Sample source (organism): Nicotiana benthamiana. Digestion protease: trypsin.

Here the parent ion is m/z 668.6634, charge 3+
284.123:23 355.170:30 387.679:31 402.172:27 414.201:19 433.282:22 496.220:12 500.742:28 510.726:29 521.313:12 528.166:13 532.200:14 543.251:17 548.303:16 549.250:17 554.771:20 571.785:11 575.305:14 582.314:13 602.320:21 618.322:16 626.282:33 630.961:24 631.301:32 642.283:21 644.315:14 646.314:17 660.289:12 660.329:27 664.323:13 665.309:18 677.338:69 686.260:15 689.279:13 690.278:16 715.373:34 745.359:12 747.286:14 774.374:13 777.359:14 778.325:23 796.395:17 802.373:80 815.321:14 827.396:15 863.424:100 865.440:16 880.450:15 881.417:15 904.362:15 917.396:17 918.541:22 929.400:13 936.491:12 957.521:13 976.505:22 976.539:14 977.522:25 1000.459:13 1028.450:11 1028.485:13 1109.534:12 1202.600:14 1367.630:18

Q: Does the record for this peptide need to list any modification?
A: No modifications to list.

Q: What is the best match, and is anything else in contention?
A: IHYETTGPEIWEDTKGK (confidence 98%)

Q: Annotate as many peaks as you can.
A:
  284.123 internal GPE
  433.282 y4
  532.200 internal WEDT
  543.251 b4
  548.303 y5
  626.282 b5-H2O
  644.315 b5
  660.329 y6-NH3
  664.323 b11^2
  677.338 y6
  745.359 b6
  774.374 a7
  777.359 b13-H2O^2
  802.373 b7
  863.424 y7
  881.417 b8-H2O
  976.505 y8
  1028.485 b9
  1202.600 y10